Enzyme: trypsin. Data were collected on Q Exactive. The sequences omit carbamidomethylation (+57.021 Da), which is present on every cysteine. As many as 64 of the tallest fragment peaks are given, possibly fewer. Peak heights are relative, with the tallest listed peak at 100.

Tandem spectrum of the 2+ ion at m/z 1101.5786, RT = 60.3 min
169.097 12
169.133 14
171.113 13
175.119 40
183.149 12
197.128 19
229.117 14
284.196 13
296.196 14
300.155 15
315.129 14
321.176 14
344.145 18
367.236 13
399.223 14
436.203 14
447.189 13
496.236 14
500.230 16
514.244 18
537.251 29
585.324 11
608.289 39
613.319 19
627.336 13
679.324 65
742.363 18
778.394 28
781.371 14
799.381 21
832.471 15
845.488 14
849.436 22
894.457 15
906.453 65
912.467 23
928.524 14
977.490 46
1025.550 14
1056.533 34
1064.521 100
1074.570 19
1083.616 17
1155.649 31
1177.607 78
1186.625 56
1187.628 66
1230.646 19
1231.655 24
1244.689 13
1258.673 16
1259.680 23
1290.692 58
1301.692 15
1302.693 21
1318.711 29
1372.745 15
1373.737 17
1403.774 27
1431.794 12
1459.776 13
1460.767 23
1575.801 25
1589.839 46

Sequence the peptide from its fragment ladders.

Precursor: m/z 1101.5786; charge: 2+; neutral mass: 2201.143 Da.

For the y series, read from the C-terminus and start from water plus a proton (19.018):
y? 321.176: +302.158 = unidentified residues
y? 436.203: +115.027 = D
y? 537.251: +101.048 = T
y? 608.289: +71.038 = A
y? 679.324: +71.035 = A
y? 778.394: +99.070 = V
y? 849.436: +71.042 = A
y? 906.453: +57.017 = G
y? 977.490: +71.037 = A
y? 1064.521: +87.031 = S
y? 1177.607: +113.086 = L/I
y? 1290.692: +113.085 = L/I
y? 1403.774: +113.082 = L/I
y? 1589.839: +186.065 = possibly W, or A + D, or E + G
What is left from the last y ion to MH+: 612.31 = unidentified residues

The b-ion series, read from the N-terminus, with a start of 1.007 (one proton):
b2 171.113: +170.106 = possibly A + V, or G + L/I
b3 284.196: +113.083 = L/I
b4 399.223: +115.027 = D
b6 613.319: +214.096 = possibly D + V
b? 799.381: +186.062 = possibly W, or A + D, or E + G
b? 912.467: +113.086 = L/I
b? 1025.550: +113.083 = L/I

Putting the steps together: [gap 170.106]LD[gap 214.096][gap 186.062]LLLSAGAVAATD[gap 302.158]. This is not a full sequence. L = Leu or Ile.

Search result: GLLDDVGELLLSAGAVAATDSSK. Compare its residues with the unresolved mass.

Gap 170.106 -> GL (170.106)
Gap 214.096 -> DV (214.095)
Gap 186.062 -> GE (186.064)
Gap 302.158 -> SSK (302.159)
Calculated mass 2201.143 Da; observed 2201.143 Da.

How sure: 0.99
Assignments:
* 1064.521 = y12
* 1177.607 = y13
* 906.453 = y10
* 679.324 = y7
* 1290.692 = y14
* 1589.839 = y17
* 977.490 = y11
* 608.289 = y6
* 537.251 = y5
* 778.394 = y8
* 1403.774 = y15
* 912.467 = b9
* 849.436 = y9
* 799.381 = b8
* 613.319 = b6
* 344.145 = int(LDD)
* 300.155 = int(GEL)
* 894.457 = b9-18
* 229.117 = int(LD)
* 1025.550 = b10
* 399.223 = b4
* 321.176 = y3
* 496.236 = b5-18
* 436.203 = y4
* 781.371 = b8-18
* 171.113 = b2
* 284.196 = b3
* 585.324 = a6